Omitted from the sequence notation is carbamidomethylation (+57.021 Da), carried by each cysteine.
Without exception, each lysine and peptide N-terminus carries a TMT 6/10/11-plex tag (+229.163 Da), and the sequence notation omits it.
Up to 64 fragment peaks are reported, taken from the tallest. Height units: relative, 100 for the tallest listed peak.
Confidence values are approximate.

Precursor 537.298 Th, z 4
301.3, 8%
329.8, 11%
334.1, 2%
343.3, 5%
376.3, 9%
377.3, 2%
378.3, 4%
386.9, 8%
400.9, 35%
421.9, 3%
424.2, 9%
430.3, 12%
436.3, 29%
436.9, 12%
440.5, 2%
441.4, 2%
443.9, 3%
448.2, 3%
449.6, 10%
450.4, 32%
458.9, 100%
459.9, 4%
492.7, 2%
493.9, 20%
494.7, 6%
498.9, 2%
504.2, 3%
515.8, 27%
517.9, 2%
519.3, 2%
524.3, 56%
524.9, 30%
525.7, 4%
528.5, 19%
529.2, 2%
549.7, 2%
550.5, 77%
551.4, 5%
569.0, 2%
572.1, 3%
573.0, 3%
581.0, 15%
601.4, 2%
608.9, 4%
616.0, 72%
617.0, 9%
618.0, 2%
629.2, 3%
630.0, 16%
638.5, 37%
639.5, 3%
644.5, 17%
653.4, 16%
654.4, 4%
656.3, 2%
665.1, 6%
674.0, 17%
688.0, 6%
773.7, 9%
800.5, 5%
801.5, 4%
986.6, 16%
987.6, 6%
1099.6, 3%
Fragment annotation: 376.3: y_1 +K, 504.2: y_2 +Q, 601.4: y_3 +P, 301.3: y_3 2+, 329.8: y_4 2+ +G, 430.3: y_6 2+ +SN, 458.9: y_7 2+ +G, 524.3: y_8 2+ +M, 581.0: y_9 2+ +L, 638.5: y_10 2+ +D, 674.0: y_11 2+ +A, 343.3: b_1 +L, 653.4: b_5, 800.5: b_6 +F, 400.9: b_6 2+, 436.3: b_7 2+ +A, 986.6: b_8 +D, 493.9: b_8 2+, 1099.6: b_9 +L, 550.5: b_9 2+, 616.0: b_10 2+ +M, 644.5: b_11 2+ +G, 688.0: b_12 2+ +S, 773.7: b_14 2+ +NG, 515.8: y_8-NH3 2+ or y_8-H2O 2+, 377.3: y_1 isotope, 654.4: b_5 isotope, 987.6: b_8 isotope
Peptide: LPVGGFADLMGSNGPQK 0.99
Elemental formula: C90[13C]8H158N22[15N]2O27S | Calculated monoisotopic mass: 2145.1658 Da | Bond coverage: 13 of 16 | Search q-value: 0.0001 | Protein match: E3 ubiquitin-protein ligase Itchy homolog (ITCH, Q96J02) | Residues: 837-853 | Taxon: Homo sapiens | Stretches of unproven order: P2-G5

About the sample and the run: Species: Homo sapiens. Experimental condition: fraction: 5. Digestion protease: trypsin. Note that the data were acquired on Orbitrap Fusion Lumos with CID fragmentation. Fragment m/z values are accurate only to about 0.5.